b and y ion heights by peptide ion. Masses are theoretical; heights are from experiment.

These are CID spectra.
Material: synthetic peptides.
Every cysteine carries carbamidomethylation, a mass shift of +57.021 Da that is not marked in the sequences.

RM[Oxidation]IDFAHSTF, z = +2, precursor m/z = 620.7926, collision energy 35
487.7293 (100) (b8(2+));
444.2133 (68) (b7(2+));
750.3604 (50) (b6);
538.2531 (43) (b9(2+));
532.2548 (34) (b4);
491.2249 (28) (y4);
887.4193 (20) (b7);
709.3304 (19) (y6);
469.2243 (13) (y8(2+));
412.6823 (10) (y7(2+));
562.2620 (8) (y5);
679.3232 (7) (b5);
354.1660 (6) (y3);
1075.4989 (4) (b9);
824.3574 (4) (y7);
974.4512 (4) (b8);
542.7421 (4) (y9(2+));
267.1339 (3) (y2);
417.2278 (3) (b3);
340.1653 (2) (b5(2+));
355.1689 (1) (y6(2+));
304.1438 (1) (b2);
937.4414 (1) (y8);
1084.4768 (1) (y9)

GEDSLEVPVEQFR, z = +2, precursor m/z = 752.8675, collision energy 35
775.4097 (100) (y6);
730.3254 (50) (b7);
874.4781 (26) (y7);
1003.5208 (21) (y8);
631.2570 (9) (b6);
502.2144 (4) (b5);
502.2640 (4) (y8(2+));
579.2885 (4) (y4);
926.4465 (3) (b9);
450.2459 (3) (y3);
1116.6047 (2) (y9);
1183.5477 (2) (b11);
1055.4891 (2) (b10);
322.1874 (1) (y2);
1330.6161 (1) (b12);
1203.6368 (1) (y10);
302.0983 (1) (b3);
724.3568 (1) (y12(2+));
678.3569 (1) (y5);
389.1303 (1) (b4);
659.8355 (1) (y11(2+));
602.3220 (1) (y10(2+));
827.3781 (1) (b8);
1318.6637 (1) (y11);
558.8060 (1) (y9(2+));
388.2085 (1) (y6(2+))

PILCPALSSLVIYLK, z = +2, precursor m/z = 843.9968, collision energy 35
1203.7347 (100) (y11);
1363.7654 (23) (y12);
484.2588 (20) (b4);
922.5608 (17) (y8);
1476.8495 (14) (y13);
682.3864 (13) (y12(2+));
765.4327 (8) (b7);
602.3710 (7) (y11(2+));
1035.6449 (7) (y9);
324.2282 (6) (b3);
423.2602 (6) (y3);
835.5287 (6) (y7);
1264.7334 (5) (b12);
1151.6493 (5) (b11);
536.3442 (4) (y4);
1106.6820 (4) (y10);
652.3487 (3) (b6);
635.4127 (3) (y5);
738.9283 (2) (y13(2+));
748.4968 (2) (y6);
1052.5809 (2) (b10);
1427.7966 (1) (b13);
795.4704 (1) (y14(2+));
939.4968 (1) (b9);
852.4648 (1) (b8);
581.3116 (1) (b5);
260.1969 (1) (y2);
1540.8807 (1) (b14);
1589.9335 (1) (y14)

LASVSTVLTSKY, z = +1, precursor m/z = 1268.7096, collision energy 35
611.3399 (100) (y5);
1087.6357 (77) (b11);
898.4880 (66) (y8);
1084.5885 (63) (y10);
710.4083 (36) (y6);
811.4560 (29) (y7);
658.3770 (26) (b7);
872.5088 (23) (b9);
997.5565 (22) (y9);
771.4611 (21) (b8);
498.2558 (20) (y4);
959.5408 (19) (b10);
559.3086 (11) (b6);
397.2082 (9) (y3);
1155.6256 (8) (y11);
458.2609 (7) (b5);
371.2289 (3) (b4)

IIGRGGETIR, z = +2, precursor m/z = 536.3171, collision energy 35
683.3835 (100) (b7);
897.5153 (86) (b9);
389.2507 (81) (y3);
632.3362 (81) (y6);
784.4312 (47) (b8);
175.1190 (44) (y1);
440.2980 (38) (b4);
423.2330 (22) (y8(2+));
479.7751 (21) (y9(2+));
288.1610 (13) (y5(2+));
288.2030 (13) (y2);
497.3195 (10) (b5);
227.1754 (9) (b2);
575.3148 (8) (y5);
554.3409 (8) (b6);
392.7192 (7) (b8(2+));
845.4588 (5) (y8);
394.7223 (4) (y7(2+));
449.2613 (4) (b9(2+));
342.1954 (3) (b7(2+));
284.1969 (3) (b3);
249.1634 (2) (b5(2+));
788.4373 (1) (y7);
958.5428 (1) (y9);
316.6718 (1) (y6(2+))

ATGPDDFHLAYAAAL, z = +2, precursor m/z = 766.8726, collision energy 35
701.3253 (100) (b14(2+));
665.8068 (88) (b13(2+));
692.3978 (83) (y7);
630.2882 (16) (b12(2+));
1259.5691 (13) (b12);
1025.4686 (13) (b10);
1188.5320 (11) (b11);
1330.6062 (11) (b13);
680.8303 (11) (y13(2+));
652.3195 (9) (y12(2+));
954.4316 (5) (b9);
594.7697 (5) (b11(2+));
508.2766 (5) (y5);
976.5251 (3) (y9);
829.4567 (3) (y8);
345.2133 (3) (y4);
557.2202 (3) (b6);
704.2886 (2) (b7);
1091.5520 (2) (y10);
841.3475 (2) (b8);
274.1761 (2) (y3);
442.1932 (1) (b5);
1401.6433 (1) (b14);
731.3541 (1) (y14(2+));
1360.6532 (1) (y13);
327.1663 (1) (b4);
1303.6317 (1) (y12);
513.2380 (1) (b10(2+));
1206.5790 (1) (y11);
546.2797 (1) (y10(2+));
477.7194 (1) (b9(2+));
415.2320 (1) (y8(2+));
488.7662 (1) (y9(2+));
421.1774 (1) (b8(2+));
230.1135 (1) (b3)

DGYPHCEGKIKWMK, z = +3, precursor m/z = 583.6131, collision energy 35
707.3601 (100) (y11(2+));
445.7677 (8) (y7(2+));
801.8632 (7) (b13(2+));
658.8337 (7) (y10(2+));
643.3033 (4) (b11(2+));
336.1190 (4) (b3);
570.2307 (3) (b5);
788.8918 (3) (y12(2+));
705.4116 (3) (y5);
859.3040 (2) (b7);
590.3043 (2) (y9(2+));
510.2890 (2) (y8(2+));
464.2326 (2) (y3);
736.3430 (1) (b12(2+));
890.5281 (1) (y7);
592.3276 (1) (y4);
730.2614 (1) (b6);
1179.6013 (1) (y9);
1019.5707 (1) (y8);
433.1718 (1) (b4);
817.4025 (1) (y13(2+));
353.2094 (1) (y5(2+));
458.6663 (1) (b8(2+));
916.3254 (1) (b8);
417.2569 (1) (y6(2+));
278.1533 (1) (y2);
833.5066 (1) (y6);
430.1556 (1) (b7(2+));
365.6343 (1) (b6(2+));
1044.4204 (1) (b9);
173.0557 (1) (b2);
1285.5994 (1) (b11);
1157.5044 (1) (b10);
1316.6602 (1) (y10);
579.2559 (1) (b10(2+))

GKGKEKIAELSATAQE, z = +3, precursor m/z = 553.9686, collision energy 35
756.9227 (100) (b15(2+));
692.8934 (47) (b14(2+));
657.3748 (21) (b13(2+));
606.8510 (5) (b12(2+));
527.8164 (4) (b10(2+));
276.1190 (4) (y2);
471.2744 (2) (b9(2+));
571.3324 (1) (b11(2+));
519.2409 (1) (y5);
347.1561 (1) (y3);
737.8910 (1) (y14(2+));
448.2038 (1) (y4);
406.7531 (1) (b8(2+));
606.2729 (1) (y6);
371.2345 (1) (b7(2+));
371.2401 (1) (b4);
500.2827 (1) (b5);
719.3570 (1) (y7);
186.1237 (1) (b2);
812.4988 (1) (b8);
848.3996 (1) (y8);
941.5414 (1) (b9);
741.4617 (1) (b7);
1054.6255 (1) (b10);
243.1452 (1) (b3);
709.3803 (1) (y13(2+));
1384.7794 (1) (b14);
1141.6576 (1) (b11)

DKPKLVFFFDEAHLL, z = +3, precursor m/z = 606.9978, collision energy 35
788.4321 (100) (y13(2+));
844.4199 (46) (y7);
844.4457 (46) (b14(2+));
697.3515 (33) (y6);
828.4978 (13) (b7);
488.2867 (11) (b8(2+));
569.7820 (10) (y9(2+));
582.3246 (10) (y5);
582.3610 (10) (b5);
991.4883 (9) (y8);
422.7136 (9) (y7(2+));
453.2820 (8) (y4);
496.2478 (7) (y8(2+));
681.4294 (7) (b6);
561.8209 (7) (b9(2+));
619.3162 (6) (y10(2+));
619.3344 (6) (b10(2+));
975.5662 (6) (b8);
719.3743 (4) (b12(2+));
414.7525 (4) (b7(2+));
683.8557 (4) (b11(2+));
245.1860 (3) (y2);
382.2449 (3) (y3);
244.1292 (3) (b2);
1138.5568 (2) (y9);
227.1446 (2) (y4(2+));
341.1819 (2) (b3);
341.2183 (2) (b6(2+));
469.2769 (2) (b4);
675.8583 (1) (y11(2+));
739.9058 (1) (y12(2+));
349.1794 (1) (y6(2+));
852.4796 (1) (y14(2+));
1350.7092 (1) (y11);
235.1421 (1) (b4(2+));
1237.6252 (1) (y10);
1237.6616 (1) (b10);
1122.6346 (1) (b9);
1437.7413 (1) (b12);
171.0946 (1) (b3(2+))

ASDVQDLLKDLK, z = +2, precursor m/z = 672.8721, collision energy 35
1085.5474 (100) (b10);
260.1969 (32) (y2);
536.3240 (31) (y9(2+));
729.3414 (27) (b7);
729.4869 (27) (y6);
972.5724 (25) (y8);
844.5139 (25) (y7);
593.8375 (24) (y10(2+));
1198.6313 (21) (b11);
616.2573 (20) (b6);
616.4028 (20) (y5);
503.3188 (12) (y4);
637.3535 (11) (y11(2+));
375.2238 (11) (y3);
842.4254 (11) (b8);
274.1034 (8) (b3);
373.1718 (5) (b4);
970.5204 (4) (b9);
1071.6409 (4) (y9);
501.2303 (3) (b5);
1186.6677 (3) (y10);
486.7899 (2) (y8(2+));
485.7638 (2) (b9(2+));
543.2773 (2) (b10(2+));
365.2471 (1) (y6(2+));
1273.6998 (1) (y11)

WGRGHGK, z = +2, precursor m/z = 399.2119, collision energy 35
594.2896 (100) (b5);
651.3110 (66) (b6);
204.1343 (35) (y2);
611.3372 (21) (y6);
297.6484 (17) (b5(2+));
147.1128 (16) (y1);
306.1722 (11) (y6(2+));
457.2306 (10) (b4);
341.1932 (10) (y3);
554.3157 (8) (y5);
277.6615 (4) (y5(2+));
244.1080 (3) (b2);
229.1190 (2) (b4(2+));
400.2092 (1) (b3)

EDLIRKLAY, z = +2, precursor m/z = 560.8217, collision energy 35
438.7869 (100) (y7(2+));
470.2847 (43) (b8(2+));
496.3004 (24) (y8(2+));
650.3984 (19) (y5);
868.5251 (15) (b7);
253.1183 (14) (y2);
755.4410 (14) (b6);
763.4825 (13) (y6);
182.0812 (10) (y1);
245.0768 (7) (b2);
358.1609 (7) (b3);
494.2973 (6) (y4);
627.3461 (6) (b5);
939.5622 (6) (b8);
876.5665 (5) (y7);
382.2449 (3) (y6(2+));
366.2024 (2) (y3);
325.7029 (1) (y5(2+));
378.2242 (1) (b6(2+));
991.5935 (1) (y8);
247.6523 (1) (y4(2+));
314.1767 (1) (b5(2+))

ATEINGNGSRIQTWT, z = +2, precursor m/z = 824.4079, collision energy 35
764.8788 (100) (b14(2+));
1241.6233 (27) (b12);
1113.5647 (23) (b11);
1342.6710 (17) (b13);
1000.4807 (13) (b10);
671.8391 (12) (b13(2+));
700.3260 (10) (b7);
1233.5970 (10) (y11);
1119.5542 (9) (y10);
535.2511 (8) (y4);
804.4363 (8) (y6);
738.3655 (8) (y13(2+));
673.8442 (7) (y12(2+));
648.3351 (7) (y5);
306.1448 (6) (y2);
529.2617 (5) (b5);
948.4897 (5) (y8);
407.1925 (4) (y3);
891.4683 (4) (y7);
621.3153 (4) (b12(2+));
586.2831 (4) (b6);
557.2860 (3) (b11(2+));
415.2187 (3) (b4);
844.3795 (3) (b9);
500.7440 (3) (b10(2+));
1062.5327 (3) (y9);
617.3022 (3) (y11(2+));
302.1347 (2) (b3);
560.2807 (1) (y10(2+));
1475.7238 (1) (y13);
1346.6812 (1) (y12);
446.2378 (1) (y7(2+));
1528.7502 (1) (b14)

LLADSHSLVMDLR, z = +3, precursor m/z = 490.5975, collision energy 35
622.3086 (100) (y11(2+));
227.1754 (14) (b2);
678.8506 (14) (y12(2+));
288.2030 (13) (y2);
591.7948 (10) (b11(2+));
534.2704 (8) (y4);
534.2813 (8) (b10(2+));
586.7900 (7) (y10(2+));
529.2766 (7) (y9(2+));
468.7611 (5) (b9(2+));
633.3389 (3) (y5);
419.2269 (2) (b8(2+));
837.4465 (2) (b8);
403.2299 (2) (y3);
413.2395 (2) (b4);
936.5149 (2) (b9);
317.1731 (1) (y5(2+));
298.2125 (1) (b3);
267.6389 (1) (y4(2+));
833.4550 (1) (y7);
746.4229 (1) (y6);
637.3304 (1) (b6);
362.6848 (1) (b7(2+));
724.3624 (1) (b7);
417.2311 (1) (y7(2+));
319.1689 (1) (b6(2+));
175.1190 (1) (y1);
485.7606 (1) (y8(2+));
1057.5459 (1) (y9);
500.2715 (1) (b5);
1067.5554 (1) (b10);
1182.5823 (1) (b11)